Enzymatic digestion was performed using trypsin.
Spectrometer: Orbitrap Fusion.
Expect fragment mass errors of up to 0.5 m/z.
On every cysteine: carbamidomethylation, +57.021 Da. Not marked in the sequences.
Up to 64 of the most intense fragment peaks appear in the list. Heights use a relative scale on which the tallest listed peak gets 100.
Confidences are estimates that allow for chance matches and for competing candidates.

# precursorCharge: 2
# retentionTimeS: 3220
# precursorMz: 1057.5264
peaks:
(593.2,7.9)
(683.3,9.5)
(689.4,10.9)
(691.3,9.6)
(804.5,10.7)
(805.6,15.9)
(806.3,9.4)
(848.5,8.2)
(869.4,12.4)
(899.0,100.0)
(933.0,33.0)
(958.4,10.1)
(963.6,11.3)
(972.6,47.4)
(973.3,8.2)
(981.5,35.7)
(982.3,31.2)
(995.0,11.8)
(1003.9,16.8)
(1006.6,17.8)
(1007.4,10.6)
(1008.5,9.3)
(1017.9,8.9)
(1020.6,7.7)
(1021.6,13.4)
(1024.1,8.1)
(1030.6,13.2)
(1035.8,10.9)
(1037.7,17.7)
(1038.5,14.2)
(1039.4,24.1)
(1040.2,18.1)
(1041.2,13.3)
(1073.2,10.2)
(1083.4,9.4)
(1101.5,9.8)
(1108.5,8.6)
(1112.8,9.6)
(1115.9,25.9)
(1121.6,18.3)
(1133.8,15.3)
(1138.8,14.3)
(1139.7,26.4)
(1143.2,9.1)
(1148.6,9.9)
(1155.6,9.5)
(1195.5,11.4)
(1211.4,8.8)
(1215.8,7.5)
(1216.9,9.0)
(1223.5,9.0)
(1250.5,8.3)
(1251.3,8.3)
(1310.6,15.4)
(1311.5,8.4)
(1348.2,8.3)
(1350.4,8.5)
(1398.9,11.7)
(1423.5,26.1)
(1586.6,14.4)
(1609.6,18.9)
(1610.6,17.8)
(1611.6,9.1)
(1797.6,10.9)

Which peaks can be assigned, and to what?
y7 (689.4); y9 +YE (981.5); y11 +DV (1195.5); y12 +D (1310.6); y13 +L (1423.5); y14 +Y (1586.6); y16 2+ +PI (899.0); y17 2+ +F (972.6); b6 (691.3); b7 +L (804.5); b10 +DDV (1133.8); y12 M+1 (1311.5)

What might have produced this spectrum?
* AVFPIYLDDVYESAVDAAR	0.99

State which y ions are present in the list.
y7, y9, y11, y12, y13, y14, y16 and y17.